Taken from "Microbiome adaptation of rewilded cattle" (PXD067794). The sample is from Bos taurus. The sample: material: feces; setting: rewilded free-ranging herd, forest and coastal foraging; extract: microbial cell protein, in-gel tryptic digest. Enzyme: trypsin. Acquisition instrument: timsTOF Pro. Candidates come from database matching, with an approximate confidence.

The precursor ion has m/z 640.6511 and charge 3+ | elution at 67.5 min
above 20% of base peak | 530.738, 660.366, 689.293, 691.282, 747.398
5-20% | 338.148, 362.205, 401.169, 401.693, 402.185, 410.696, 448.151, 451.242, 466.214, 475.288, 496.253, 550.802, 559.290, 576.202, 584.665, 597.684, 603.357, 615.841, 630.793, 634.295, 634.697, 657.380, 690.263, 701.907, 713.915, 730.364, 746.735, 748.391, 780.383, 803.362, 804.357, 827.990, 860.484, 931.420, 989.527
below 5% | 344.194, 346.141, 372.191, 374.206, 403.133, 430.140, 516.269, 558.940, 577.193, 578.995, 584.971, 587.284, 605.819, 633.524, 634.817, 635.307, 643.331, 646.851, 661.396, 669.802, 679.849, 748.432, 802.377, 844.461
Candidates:
* NM(+15.99)ADQIIQ(+0.98)EISGQIQSK | 60%
* NM(+15.99)ADQ(+0.98)IIQEISGQIQSK | 25%
* N(+0.98)M(+15.99)ADQIIQEISGQIQSK | 5%
Species: Bos taurus
Neutral mass: 1918.931 Da
Marked peaks for the leading candidate: 362.205 (y3); 475.288 (y4); 603.357 (y5); 660.366 (y6); 747.398 (y7); 374.206 (y7^2+); 860.484 (y8); 989.527 (y9); 448.151 (b4); 576.202 (b5); 689.293 (b6); 802.377 (b7); 931.420 (b8); 344.194 (y3-H2O); 643.331 (y6-NH3); 730.364 (y7-NH3); 430.140 (b4-H2O)